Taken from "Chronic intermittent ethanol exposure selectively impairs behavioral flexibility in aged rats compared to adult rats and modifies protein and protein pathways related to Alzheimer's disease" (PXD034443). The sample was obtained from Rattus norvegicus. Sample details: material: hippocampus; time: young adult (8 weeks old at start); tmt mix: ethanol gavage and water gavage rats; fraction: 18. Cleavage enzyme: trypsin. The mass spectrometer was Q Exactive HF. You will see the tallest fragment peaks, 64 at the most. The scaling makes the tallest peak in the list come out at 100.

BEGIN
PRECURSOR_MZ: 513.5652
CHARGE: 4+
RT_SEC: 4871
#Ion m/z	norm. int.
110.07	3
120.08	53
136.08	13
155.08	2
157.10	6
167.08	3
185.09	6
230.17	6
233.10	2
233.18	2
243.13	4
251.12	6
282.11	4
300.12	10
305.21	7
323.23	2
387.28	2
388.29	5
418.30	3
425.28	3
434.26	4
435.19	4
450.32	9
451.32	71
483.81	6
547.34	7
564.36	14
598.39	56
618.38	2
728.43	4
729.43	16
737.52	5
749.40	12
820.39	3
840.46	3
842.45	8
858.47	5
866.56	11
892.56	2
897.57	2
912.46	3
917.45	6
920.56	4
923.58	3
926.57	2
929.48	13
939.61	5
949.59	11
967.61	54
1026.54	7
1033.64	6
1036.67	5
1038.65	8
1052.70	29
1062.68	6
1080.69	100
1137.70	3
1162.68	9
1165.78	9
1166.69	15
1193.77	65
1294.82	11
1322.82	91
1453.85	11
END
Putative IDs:
1. (tmtpro)-K(tmtpro)ETLLEMFK(tmtpro) 0.99
Mods: a TMTpro tag on the N-terminus, a TMTpro tag on K1 and a TMTpro tag on K9
Formula: C76[13C]21H162N14[15N]6O24S
Intensity explained: 72%
Cleavages seen: 8 of 8
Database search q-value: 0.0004
Protein: Threonine--tRNA ligase 1, cytoplasmic (Tars1, Q5XHY5)
Protein positions: 195-203
Stretches of unproven order: none
Annotated peaks:
451.32: y1
598.39: y2
729.43: y3
858.47: y4
737.52: b1
866.56: b2
967.61: b3
1080.69: b4
1193.77: b5
1322.82: b6
1453.85: b7
840.46: y4-H2O
949.59: b3-H2O
1062.68: b4-H2O
939.61: a3
1052.70: a4
1165.78: a5
1294.82: a6
243.13: internal LE
120.08: imm(F)
305.21: cleaved tag